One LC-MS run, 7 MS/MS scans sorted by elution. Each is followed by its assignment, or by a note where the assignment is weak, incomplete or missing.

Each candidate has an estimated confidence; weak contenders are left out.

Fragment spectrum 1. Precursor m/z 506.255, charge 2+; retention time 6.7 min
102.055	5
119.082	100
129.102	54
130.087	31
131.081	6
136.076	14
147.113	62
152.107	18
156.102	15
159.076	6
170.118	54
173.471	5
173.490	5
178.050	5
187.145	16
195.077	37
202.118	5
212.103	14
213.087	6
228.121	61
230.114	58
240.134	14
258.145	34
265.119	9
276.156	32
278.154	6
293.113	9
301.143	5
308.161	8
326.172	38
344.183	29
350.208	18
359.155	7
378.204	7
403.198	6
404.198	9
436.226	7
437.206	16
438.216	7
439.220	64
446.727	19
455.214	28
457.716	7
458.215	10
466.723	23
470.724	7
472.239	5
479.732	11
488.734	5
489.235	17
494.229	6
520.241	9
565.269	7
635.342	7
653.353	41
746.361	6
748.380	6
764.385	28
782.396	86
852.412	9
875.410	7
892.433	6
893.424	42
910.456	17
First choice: TQEK[+86.0368]YEK
Certainty: good, 90%
Other possibilities: nothing close
Peak assignments:
102.055	5 [imm E]
119.082	100 [?]
129.102	54 [y1-H2O]
130.087	31 [y1-NH3]
131.081	6 [?]
136.076	14 [imm Y]
147.113	62 [y1]
152.107	18 [?]
156.102	15 [?]
159.076	6 [?]
170.118	54 [?]
173.471	5 [?]
173.490	5 [?]
178.050	5 [?]
187.145	16 [?]
195.077	37 [?]
202.118	5 [a2]
212.103	14 [b2-H2O]
213.087	6 [b2-NH3]
228.121	61 [?]
230.114	58 [b2]
240.134	14 [?]
258.145	34 [y2-H2O]
265.119	9 [internal YE-CO]
276.156	32 [y2]
278.154	6 [?]
293.113	9 [internal YE]
301.143	5 [?]
308.161	8 [?]
326.172	38 [internal EK[+86.0368]-H2O]
344.183	29 [internal EK[+86.0368]]
350.208	18 [internal K[+86.0368]Y-CO]
359.155	7 [b3]
378.204	7 [internal K[+86.0368]Y]
403.198	6 [?]
404.198	9 [?]
436.226	7 [?]
437.206	16 [?]
438.216	7 [?]
439.220	64 [y3]
446.727	19 [y6-H2O++]
455.214	28 [?]
457.716	7 [?]
458.215	10 [?]
466.723	23 [?]
470.724	7 [?]
472.239	5 [internal QEK[+86.0368]]
479.732	11 [?]
488.734	5 [?]
489.235	17 [?]
494.229	6 [?]
520.241	9 [?]
565.269	7 [?]
635.342	7 [y4-H2O]
653.353	41 [y4]
746.361	6 [?]
748.380	6 [?]
764.385	28 [y5-H2O]
782.396	86 [y5]
852.412	9 [?]
875.410	7 [?]
892.433	6 [?]
893.424	42 [y6-NH3]
910.456	17 [y6]

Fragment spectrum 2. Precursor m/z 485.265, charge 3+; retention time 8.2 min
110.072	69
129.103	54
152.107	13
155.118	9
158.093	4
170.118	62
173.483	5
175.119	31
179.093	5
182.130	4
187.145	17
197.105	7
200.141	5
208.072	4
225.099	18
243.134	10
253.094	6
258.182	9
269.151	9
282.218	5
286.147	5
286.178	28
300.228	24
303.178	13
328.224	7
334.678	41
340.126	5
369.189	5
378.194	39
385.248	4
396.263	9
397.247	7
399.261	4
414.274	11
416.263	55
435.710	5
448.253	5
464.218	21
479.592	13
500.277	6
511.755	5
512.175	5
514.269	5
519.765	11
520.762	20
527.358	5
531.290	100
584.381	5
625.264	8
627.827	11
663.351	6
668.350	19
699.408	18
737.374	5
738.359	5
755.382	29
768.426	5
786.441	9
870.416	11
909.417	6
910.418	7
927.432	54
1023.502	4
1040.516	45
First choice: KAK[+86.0368]LGDSHDLQR
Certainty: good, 90%
Other possibilities: nothing close
Peak assignments:
110.072	69 [imm H]
129.103	54 [?]
152.107	13 [?]
155.118	9 [?]
158.093	4 [y1-NH3]
170.118	62 [?]
173.483	5 [?]
175.119	31 [y1]
179.093	5 [?]
182.130	4 [b2-H2O]
187.145	17 [?]
197.105	7 [internal SH-CO]
200.141	5 [b2]
208.072	4 [?]
225.099	18 [internal SH]
243.134	10 [?]
253.094	6 [internal HD]
258.182	9 [internal AK[+86.0368]-CO]
269.151	9 [?]
282.218	5 [?]
286.147	5 [?]
286.178	28 [internal AK[+86.0368]]
300.228	24 [internal K[+86.0368]L-CO]
303.178	13 [y2]
328.224	7 [internal K[+86.0368]L]
334.678	41 [y5++]
340.126	5 [internal DSH]
369.189	5 [y6-H2O++]
378.194	39 [y6++]
385.248	4 [internal K[+86.0368]LG]
396.263	9 [b3-H2O]
397.247	7 [b3-NH3]
399.261	4 [internal AK[+86.0368]L]
414.274	11 [b3]
416.263	55 [y3]
435.710	5 [y7++]
448.253	5 [?]
464.218	21 [y8++]
479.592	13 [p-NH3+++]
500.277	6 [internal K[+86.0368]LGD]
511.755	5 [y9-H2O++]
512.175	5 [?]
514.269	5 [y4-NH3]
519.765	11 [b9++]
520.762	20 [y9++]
527.358	5 [b4]
531.290	100 [y4]
584.381	5 [b5]
625.264	8 [?]
627.827	11 [y10++]
663.351	6 [y11++]
668.350	19 [y5]
699.408	18 [b6]
737.374	5 [y6-H2O]
738.359	5 [y6-NH3]
755.382	29 [y6]
768.426	5 [b7-H2O]
786.441	9 [b7]
870.416	11 [y7]
909.417	6 [y8-H2O]
910.418	7 [?]
927.432	54 [y8]
1023.502	4 [?]
1040.516	45 [y9]

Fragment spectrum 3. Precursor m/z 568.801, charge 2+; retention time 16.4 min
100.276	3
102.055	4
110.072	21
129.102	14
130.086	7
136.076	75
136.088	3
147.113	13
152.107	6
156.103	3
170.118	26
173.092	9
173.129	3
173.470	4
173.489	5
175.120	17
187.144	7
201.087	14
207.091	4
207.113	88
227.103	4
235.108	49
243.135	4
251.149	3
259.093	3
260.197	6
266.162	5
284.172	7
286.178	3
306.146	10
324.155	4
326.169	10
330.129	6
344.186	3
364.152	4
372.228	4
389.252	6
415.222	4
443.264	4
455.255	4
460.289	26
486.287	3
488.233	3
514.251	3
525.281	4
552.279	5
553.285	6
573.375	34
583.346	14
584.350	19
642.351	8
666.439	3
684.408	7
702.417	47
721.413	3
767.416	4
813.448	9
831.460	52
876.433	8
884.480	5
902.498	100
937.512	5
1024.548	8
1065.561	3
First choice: AYAEELAK[+86.0368]R
Certainty: good, 90%
Other possibilities: nothing close
Peak assignments:
100.276	3 [?]
102.055	4 [imm E]
110.072	21 [?]
129.102	14 [?]
130.086	7 [?]
136.076	75 [imm Y]
136.088	3 [?]
147.113	13 [?]
152.107	6 [?]
156.103	3 [?]
170.118	26 [?]
173.092	9 [internal AE-CO]
173.129	3 [?]
173.470	4 [?]
173.489	5 [?]
175.120	17 [y1]
187.144	7 [?]
201.087	14 [internal AE]
207.091	4 [?]
207.113	88 [a2]
227.103	4 [?]
235.108	49 [b2]
243.135	4 [internal EL]
251.149	3 [?]
259.093	3 [internal EE]
260.197	6 [?]
266.162	5 [?]
284.172	7 [?]
286.178	3 [internal AK[+86.0368]]
306.146	10 [b3]
324.155	4 [?]
326.169	10 [?]
330.129	6 [internal AEE]
344.186	3 [?]
364.152	4 [internal YAE]
372.228	4 [y2-NH3]
389.252	6 [y2]
415.222	4 [?]
443.264	4 [y3-NH3]
455.255	4 [?]
460.289	26 [y3]
486.287	3 [?]
488.233	3 [?]
514.251	3 [?]
525.281	4 [?]
552.279	5 [?]
553.285	6 [?]
573.375	34 [y4]
583.346	14 [?]
584.350	19 [?]
642.351	8 [?]
666.439	3 [?]
684.408	7 [y5-H2O]
702.417	47 [y5]
721.413	3 [?]
767.416	4 [?]
813.448	9 [y6-H2O]
831.460	52 [y6]
876.433	8 [?]
884.480	5 [y7-H2O]
902.498	100 [y7]
937.512	5 [?]
1024.548	8 [?]
1065.561	3 [y8]

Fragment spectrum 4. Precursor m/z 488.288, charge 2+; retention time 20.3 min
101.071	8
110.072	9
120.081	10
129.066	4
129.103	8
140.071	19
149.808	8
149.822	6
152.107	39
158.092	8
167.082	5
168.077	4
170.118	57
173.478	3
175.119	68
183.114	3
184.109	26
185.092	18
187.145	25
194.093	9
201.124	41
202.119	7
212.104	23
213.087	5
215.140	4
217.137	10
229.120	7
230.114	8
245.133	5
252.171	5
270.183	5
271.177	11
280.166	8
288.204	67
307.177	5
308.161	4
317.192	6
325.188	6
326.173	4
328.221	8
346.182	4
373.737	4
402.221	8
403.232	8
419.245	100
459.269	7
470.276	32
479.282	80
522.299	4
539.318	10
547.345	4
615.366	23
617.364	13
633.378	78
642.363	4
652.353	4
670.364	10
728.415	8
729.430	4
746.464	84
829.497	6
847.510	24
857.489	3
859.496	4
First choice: QTLK[+86.0368]MIR
Certainty: good, 90%
Other possibilities: nothing close
Peak assignments:
101.071	8 [a1]
110.072	9 [?]
120.081	10 [?]
129.066	4 [?]
129.103	8 [?]
140.071	19 [?]
149.808	8 [?]
149.822	6 [?]
152.107	39 [?]
158.092	8 [y1-NH3]
167.082	5 [?]
168.077	4 [?]
170.118	57 [?]
173.478	3 [?]
175.119	68 [y1]
183.114	3 [?]
184.109	26 [?]
185.092	18 [?]
187.145	25 [internal TL-CO]
194.093	9 [?]
201.124	41 [?]
202.119	7 [a2]
212.104	23 [b2-H2O]
213.087	5 [b2-NH3]
215.140	4 [internal TL]
217.137	10 [internal MI-CO]
229.120	7 [?]
230.114	8 [b2]
245.133	5 [internal MI]
252.171	5 [?]
270.183	5 [?]
271.177	11 [y2-NH3]
280.166	8 [?]
288.204	67 [y2]
307.177	5 [?]
308.161	4 [?]
317.192	6 [y4++]
325.188	6 [b3-H2O]
326.173	4 [b3-NH3]
328.221	8 [internal LK[+86.0368]]
346.182	4 [internal K[+86.0368]M]
373.737	4 [y5++]
402.221	8 [y3-NH3]
403.232	8 [?]
419.245	100 [y3]
459.269	7 [?]
470.276	32 [?]
479.282	80 [p-H2O++]
522.299	4 [?]
539.318	10 [b4-H2O]
547.345	4 [?]
615.366	23 [y4-H2O]
617.364	13 [?]
633.378	78 [y4]
642.363	4 [?]
652.353	4 [?]
670.364	10 [b5-H2O]
728.415	8 [?]
729.430	4 [y5-NH3]
746.464	84 [y5]
829.497	6 [y6-H2O]
847.510	24 [y6]
857.489	3 [?]
859.496	4 [?]

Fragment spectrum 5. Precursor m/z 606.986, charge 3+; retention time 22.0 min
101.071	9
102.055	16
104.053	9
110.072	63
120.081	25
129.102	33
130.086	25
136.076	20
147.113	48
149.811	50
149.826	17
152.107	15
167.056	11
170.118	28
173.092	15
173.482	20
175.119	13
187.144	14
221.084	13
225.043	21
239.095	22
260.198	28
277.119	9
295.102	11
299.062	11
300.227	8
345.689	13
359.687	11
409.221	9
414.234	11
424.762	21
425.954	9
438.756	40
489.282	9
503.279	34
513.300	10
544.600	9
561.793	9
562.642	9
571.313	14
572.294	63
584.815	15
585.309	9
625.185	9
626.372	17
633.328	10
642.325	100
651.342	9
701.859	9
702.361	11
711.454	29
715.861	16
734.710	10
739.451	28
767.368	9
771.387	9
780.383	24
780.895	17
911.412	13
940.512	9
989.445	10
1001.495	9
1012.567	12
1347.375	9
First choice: RPTK[+86.0368]GIHEYDFEIK
Certainty: fair, 75%
Other possibilities: nothing close
Peak assignments:
101.071	9 [?]
102.055	16 [imm E]
104.053	9 [?]
110.072	63 [imm H]
120.081	25 [imm F]
129.102	33 [y1-H2O]
130.086	25 [y1-NH3]
136.076	20 [imm Y]
147.113	48 [y1]
149.811	50 [?]
149.826	17 [?]
152.107	15 [?]
167.056	11 [?]
170.118	28 [?]
173.092	15 [?]
173.482	20 [?]
175.119	13 [?]
187.144	14 [?]
221.084	13 [?]
225.043	21 [?]
239.095	22 [?]
260.198	28 [y2]
277.119	9 [internal FE]
295.102	11 [?]
299.062	11 [?]
300.227	8 [?]
345.689	13 [?]
359.687	11 [?]
409.221	9 [?]
414.234	11 [?]
424.762	21 [?]
425.954	9 [?]
438.756	40 [b7++]
489.282	9 [?]
503.279	34 [b8++]
513.300	10 [?]
544.600	9 [?]
561.793	9 [?]
562.642	9 [?]
571.313	14 [?]
572.294	63 [?]
584.815	15 [b9++]
585.309	9 [?]
625.185	9 [?]
626.372	17 [b5]
633.328	10 [y5-H2O]
642.325	100 [b10++]
651.342	9 [y5]
701.859	9 [?]
702.361	11 [?]
711.454	29 [a6]
715.861	16 [b11++]
734.710	10 [?]
739.451	28 [b6]
767.368	9 [?]
771.387	9 [b12-H2O++]
780.383	24 [b12++]
780.895	17 [?]
911.412	13 [?]
940.512	9 [?]
989.445	10 [?]
1001.495	9 [?]
1012.567	12 [?]
1347.375	9 [?]

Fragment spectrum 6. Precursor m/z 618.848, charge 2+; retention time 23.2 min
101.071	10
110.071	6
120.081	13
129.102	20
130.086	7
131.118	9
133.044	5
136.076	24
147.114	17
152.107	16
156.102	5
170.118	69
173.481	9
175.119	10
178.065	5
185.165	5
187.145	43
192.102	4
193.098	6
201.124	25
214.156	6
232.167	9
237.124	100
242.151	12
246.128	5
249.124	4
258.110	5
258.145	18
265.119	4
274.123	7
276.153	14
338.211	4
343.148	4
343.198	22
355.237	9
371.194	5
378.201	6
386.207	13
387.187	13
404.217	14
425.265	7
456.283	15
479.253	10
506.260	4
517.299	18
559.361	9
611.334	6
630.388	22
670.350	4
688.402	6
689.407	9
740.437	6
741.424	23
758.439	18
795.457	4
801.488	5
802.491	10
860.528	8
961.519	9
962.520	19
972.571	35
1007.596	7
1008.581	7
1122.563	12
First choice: TYK[+86.0368]QLLQEK
Certainty: good, 90%
Other possibilities: nothing close
Peak assignments:
101.071	10 [imm Q]
110.071	6 [?]
120.081	13 [?]
129.102	20 [y1-H2O]
130.086	7 [y1-NH3]
131.118	9 [?]
133.044	5 [?]
136.076	24 [imm Y]
147.114	17 [y1]
152.107	16 [?]
156.102	5 [?]
170.118	69 [?]
173.481	9 [?]
175.119	10 [?]
178.065	5 [?]
185.165	5 [?]
187.145	43 [?]
192.102	4 [?]
193.098	6 [?]
201.124	25 [?]
214.156	6 [internal QL-CO]
232.167	9 [?]
237.124	100 [a2]
242.151	12 [internal QL]
246.128	5 [?]
249.124	4 [?]
258.110	5 [internal QE]
258.145	18 [y2-H2O]
265.119	4 [b2]
274.123	7 [?]
276.153	14 [y2]
338.211	4 [?]
343.148	4 [?]
343.198	22 [internal K[+86.0368]Q]
355.237	9 [internal QLL]
371.194	5 [internal LQE]
378.201	6 [internal YK[+86.0368]]
386.207	13 [y3-H2O]
387.187	13 [y3-NH3]
404.217	14 [y3]
425.265	7 [?]
456.283	15 [internal K[+86.0368]QL]
479.253	10 [b3]
506.260	4 [internal YK[+86.0368]Q]
517.299	18 [y4]
559.361	9 [?]
611.334	6 [?]
630.388	22 [y5]
670.350	4 [?]
688.402	6 [?]
689.407	9 [?]
740.437	6 [y6-H2O]
741.424	23 [y6-NH3]
758.439	18 [y6]
795.457	4 [?]
801.488	5 [?]
802.491	10 [?]
860.528	8 [?]
961.519	9 [b7]
962.520	19 [?]
972.571	35 [y7]
1007.596	7 [?]
1008.581	7 [?]
1122.563	12 [?]

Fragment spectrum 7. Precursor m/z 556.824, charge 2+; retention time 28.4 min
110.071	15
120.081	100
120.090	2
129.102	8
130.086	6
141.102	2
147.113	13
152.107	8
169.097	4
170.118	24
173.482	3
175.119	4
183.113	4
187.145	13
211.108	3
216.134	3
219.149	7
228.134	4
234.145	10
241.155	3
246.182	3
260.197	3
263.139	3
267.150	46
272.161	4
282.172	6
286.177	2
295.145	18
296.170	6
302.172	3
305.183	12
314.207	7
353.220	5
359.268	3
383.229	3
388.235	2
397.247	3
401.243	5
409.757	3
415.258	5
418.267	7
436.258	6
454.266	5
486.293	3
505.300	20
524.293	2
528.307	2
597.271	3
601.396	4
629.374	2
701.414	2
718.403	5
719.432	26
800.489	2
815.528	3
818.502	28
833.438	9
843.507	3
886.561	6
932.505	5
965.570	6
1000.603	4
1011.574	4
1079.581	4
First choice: FFVK[+86.0368]SLASK
Certainty: good, 90%
Other possibilities: nothing close
Peak assignments:
110.071	15 [?]
120.081	100 [imm F]
120.090	2 [?]
129.102	8 [y1-H2O]
130.086	6 [y1-NH3]
141.102	2 [?]
147.113	13 [y1]
152.107	8 [?]
169.097	4 [?]
170.118	24 [?]
173.482	3 [?]
175.119	4 [?]
183.113	4 [?]
187.145	13 [?]
211.108	3 [?]
216.134	3 [y2-H2O]
219.149	7 [?]
228.134	4 [?]
234.145	10 [y2]
241.155	3 [?]
246.182	3 [?]
260.197	3 [?]
263.139	3 [?]
267.150	46 [a2]
272.161	4 [internal SLA]
282.172	6 [?]
286.177	2 [?]
295.145	18 [b2]
296.170	6 [?]
302.172	3 [internal K[+86.0368]S]
305.183	12 [y3]
314.207	7 [internal VK[+86.0368]]
353.220	5 [?]
359.268	3 [?]
383.229	3 [?]
388.235	2 [?]
397.247	3 [internal K[+86.0368]SL-H2O]
401.243	5 [y4-NH3]
409.757	3 [y7++]
415.258	5 [internal K[+86.0368]SL]
418.267	7 [y4]
436.258	6 [?]
454.266	5 [?]
486.293	3 [internal K[+86.0368]SLA]
505.300	20 [y5]
524.293	2 [?]
528.307	2 [?]
597.271	3 [?]
601.396	4 [?]
629.374	2 [?]
701.414	2 [?]
718.403	5 [?]
719.432	26 [y6]
800.489	2 [y7-H2O]
815.528	3 [?]
818.502	28 [y7]
833.438	9 [?]
843.507	3 [?]
886.561	6 [?]
932.505	5 [?]
965.570	6 [y8]
1000.603	4 [?]
1011.574	4 [?]
1079.581	4 [?]

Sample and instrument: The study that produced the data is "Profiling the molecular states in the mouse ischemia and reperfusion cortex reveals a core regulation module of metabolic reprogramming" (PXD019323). Sample origin: Mus musculus. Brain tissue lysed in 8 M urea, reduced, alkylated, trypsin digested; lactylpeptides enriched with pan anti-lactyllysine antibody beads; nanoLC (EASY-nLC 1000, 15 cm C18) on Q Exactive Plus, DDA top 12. Proteins were digested with trypsin. Measured on Q Exactive Plus (HCD).